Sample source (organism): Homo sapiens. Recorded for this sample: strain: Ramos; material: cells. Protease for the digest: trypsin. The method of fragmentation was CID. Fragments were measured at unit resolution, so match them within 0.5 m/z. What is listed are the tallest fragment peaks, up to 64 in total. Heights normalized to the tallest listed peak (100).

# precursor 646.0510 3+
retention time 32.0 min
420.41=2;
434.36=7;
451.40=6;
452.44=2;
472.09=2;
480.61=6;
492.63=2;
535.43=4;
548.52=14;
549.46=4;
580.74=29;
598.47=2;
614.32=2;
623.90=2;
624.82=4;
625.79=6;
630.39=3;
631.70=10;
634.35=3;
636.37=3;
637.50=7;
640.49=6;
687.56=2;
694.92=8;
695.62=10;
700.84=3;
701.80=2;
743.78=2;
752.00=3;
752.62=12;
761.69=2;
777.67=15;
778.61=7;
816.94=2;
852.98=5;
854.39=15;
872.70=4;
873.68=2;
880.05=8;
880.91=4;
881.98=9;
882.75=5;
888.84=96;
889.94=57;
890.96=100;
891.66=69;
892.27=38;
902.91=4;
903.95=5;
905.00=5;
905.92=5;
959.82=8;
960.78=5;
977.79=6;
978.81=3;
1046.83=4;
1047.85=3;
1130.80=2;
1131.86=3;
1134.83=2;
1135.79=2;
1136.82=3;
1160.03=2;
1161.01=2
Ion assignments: 451.40 is y1 | 452.44 is y1 isotope | 535.43 is b2 | 548.52 is y2 | 549.46 is y2 isotope | 580.74 is y8^2+ | 761.69 is y4 | 777.67 is b4 | 778.61 is b4 isotope | 890.96 is b5 | 977.79 is b6 | 978.81 is b6 isotope | 1046.83 is y7 | 1047.85 is y7 isotope | 1160.03 is y8
Sequence: (tmtpro)-ETIELSPTGRPK(tmtpro)
Reliability: 99%
Modifications: a TMTpro tag on the N-terminus and a TMTpro tag on K12; Precursor mass error: +1.3 ppm; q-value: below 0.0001; Protein match: Lymphoid-specific helicase (HELLS, Q9NRZ9); Position in protein: 498-509; Protein's organism: Homo sapiens